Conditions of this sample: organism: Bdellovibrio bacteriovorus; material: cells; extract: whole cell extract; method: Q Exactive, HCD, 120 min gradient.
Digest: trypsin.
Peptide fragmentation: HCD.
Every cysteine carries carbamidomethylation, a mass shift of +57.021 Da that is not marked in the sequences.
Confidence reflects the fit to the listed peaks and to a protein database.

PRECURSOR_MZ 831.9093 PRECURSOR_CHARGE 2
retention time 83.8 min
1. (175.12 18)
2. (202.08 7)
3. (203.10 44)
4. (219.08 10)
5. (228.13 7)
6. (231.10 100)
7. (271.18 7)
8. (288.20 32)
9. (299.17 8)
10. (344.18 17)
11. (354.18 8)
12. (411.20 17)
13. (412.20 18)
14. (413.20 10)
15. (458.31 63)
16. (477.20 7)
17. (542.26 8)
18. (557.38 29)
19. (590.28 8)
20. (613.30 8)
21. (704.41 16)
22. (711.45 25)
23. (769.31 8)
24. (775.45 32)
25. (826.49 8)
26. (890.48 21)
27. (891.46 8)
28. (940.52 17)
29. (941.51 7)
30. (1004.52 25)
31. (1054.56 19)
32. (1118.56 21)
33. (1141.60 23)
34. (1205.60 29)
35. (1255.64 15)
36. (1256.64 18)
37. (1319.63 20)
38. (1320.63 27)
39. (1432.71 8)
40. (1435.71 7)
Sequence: TELNSNNDAM(ox)VGILR
Est. probability: 99%
Elemental formula: C67H115N21O26S
Calculated mass: 1661.8043 Da
Mass error: -0.1 ppm
Intensity explained: 83%
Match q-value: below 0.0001
From protein: Flagellar assembly protein FliH (fliH, Q6MHY2)
Position in protein: 156-170
Neutral mass: 1661.804 Da
Interpreted peaks:
* 231.10 = b2
* 458.31 = y4
* 203.10 = a2
* 288.20 = y2
* 775.45 = y7
* 557.38 = y5
* 1205.60 = y11
* 1320.63 = y12 isotope
* 1004.52 = y9
* 711.45 = y7-64
* 1141.60 = y11-64
* 890.48 = y8
* 1118.56 = y10
* 1319.63 = y12
* 1054.56 = y10-64
* 175.12 = y1
* 1256.64 = y12-64 isotope
* 940.52 = y9-64
* 344.18 = b3
* 704.41 = y6
* 1255.64 = y12-64
* 219.08 = int. AM(ox)
* 1432.71 = y13
* 202.08 = int. NS
* 271.18 = y2-17
* 228.13 = int. LN